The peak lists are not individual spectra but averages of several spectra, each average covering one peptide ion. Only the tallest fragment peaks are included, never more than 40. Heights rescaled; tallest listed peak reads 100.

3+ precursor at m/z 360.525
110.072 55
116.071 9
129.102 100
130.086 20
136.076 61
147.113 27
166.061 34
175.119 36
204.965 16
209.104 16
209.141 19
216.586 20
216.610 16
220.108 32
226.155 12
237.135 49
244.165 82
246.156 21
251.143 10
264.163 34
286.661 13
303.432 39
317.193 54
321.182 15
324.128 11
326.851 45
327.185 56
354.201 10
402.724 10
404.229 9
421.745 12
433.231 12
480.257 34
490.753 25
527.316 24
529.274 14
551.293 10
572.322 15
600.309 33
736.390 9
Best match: VDRSAAYAAR
Est. probability: 0.99
PTMs: none; Theoretical neutral mass: 1078.5520 Da; Bond coverage: 7 of 9; Species: Escherichia coli
Peak assignments:
mz,ion
136.076,imm Y
317.193,y3
175.119,y1
480.257,y4
600.309,b6
490.753,y9++
246.156,y2
572.322,a6
529.274,b5
433.231,y8++
551.293,y5

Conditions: organism=Escherichia coli. Fragmentation mode: HCD.